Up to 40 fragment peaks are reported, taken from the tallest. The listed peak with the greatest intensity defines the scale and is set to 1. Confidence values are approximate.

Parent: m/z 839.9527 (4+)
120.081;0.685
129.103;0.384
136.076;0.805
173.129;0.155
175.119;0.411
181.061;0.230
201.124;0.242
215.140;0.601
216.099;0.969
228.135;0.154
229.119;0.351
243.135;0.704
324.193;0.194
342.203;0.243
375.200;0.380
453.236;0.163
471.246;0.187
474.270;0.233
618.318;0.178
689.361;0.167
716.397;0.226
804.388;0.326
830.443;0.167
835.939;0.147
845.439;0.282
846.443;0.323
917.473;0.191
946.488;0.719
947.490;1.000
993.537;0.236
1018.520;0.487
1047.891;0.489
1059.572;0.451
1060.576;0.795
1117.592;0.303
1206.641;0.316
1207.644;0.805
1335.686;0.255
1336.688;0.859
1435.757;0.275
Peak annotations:
- y1 +R, 175.119
- y5, 618.318
- y6 +A, 689.361
- y7 +D, 804.388
- y8 +I, 917.473
- y9 +T, 1018.520
- y10 +V, 1117.592
- y28+++, 993.537
- y29+++ +Y, 1047.891
- b2 +SQ, 216.099
- imm Y, 136.076
Call: SQYSLNLDSILVHGNVLSAEVVTIDAADEKR [0.90]
Modifications: none | Monoisotopic mass: 3355.7260 Da | Intensity explained: 28% | Backbone bonds with an ion: 9 of 30 | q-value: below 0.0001 | Neutral mass: 3355.782 Da | Residues whose order the peaks leave open: S1-Q2, S4-V21, A27-K30
Likely co-fragmented peptide: ELVEFLTEEIVAER (2+), giving b2 243.135, b3 342.203, y3 375.200, b4 471.246, y4 474.270, y6 716.397, y7 845.439, y8 946.488, y9 1059.572, y10 1206.641, y11 1335.686

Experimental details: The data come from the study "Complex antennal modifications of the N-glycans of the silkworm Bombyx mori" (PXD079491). This one is from Bombyx mori. Experimental condition: extract: HILIC glycopeptide enrichment, trypsin in-solution digest. The digesting enzyme was trypsin. Fragmentation by HCD; spectra measured on Q Exactive HF.